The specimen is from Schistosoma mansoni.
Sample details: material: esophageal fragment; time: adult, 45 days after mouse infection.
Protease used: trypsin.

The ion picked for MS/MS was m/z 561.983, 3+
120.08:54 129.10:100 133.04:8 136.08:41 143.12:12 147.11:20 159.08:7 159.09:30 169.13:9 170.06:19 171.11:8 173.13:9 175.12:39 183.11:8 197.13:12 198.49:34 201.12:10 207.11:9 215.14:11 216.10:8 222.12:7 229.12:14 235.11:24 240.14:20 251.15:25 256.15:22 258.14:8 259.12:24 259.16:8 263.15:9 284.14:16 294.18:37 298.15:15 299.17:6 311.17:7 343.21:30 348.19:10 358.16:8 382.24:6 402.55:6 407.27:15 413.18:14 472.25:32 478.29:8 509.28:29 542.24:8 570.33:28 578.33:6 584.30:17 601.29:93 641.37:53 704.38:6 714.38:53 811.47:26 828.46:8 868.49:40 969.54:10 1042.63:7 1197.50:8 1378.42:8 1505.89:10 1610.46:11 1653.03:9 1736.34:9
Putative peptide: EKAVSSLTGGIAYLFK
Estimated probability: 99%
Explained intensity: 38%
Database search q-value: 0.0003
Protein match: Dihydrolipoyl dehydrogenase (G4VCN8)
Observed mass: 1682.927 Da
Order not shown by the fragments: E1-K2, A3-L7, G10-I11
Fragment assignments: y1-H2O at 129.10, F immonium at 120.08, y5 at 641.37, Y immonium at 136.08, y8 at 868.49, y2 at 294.18, y4 at 570.33, y7 at 811.47, y1 at 147.11, b2-H2O at 240.14, y3 at 407.27, y9 at 969.54, internal IAY at 348.19, b2 at 258.14, internal TGG at 216.10, b3-H2O at 311.17, internal GGIA at 299.17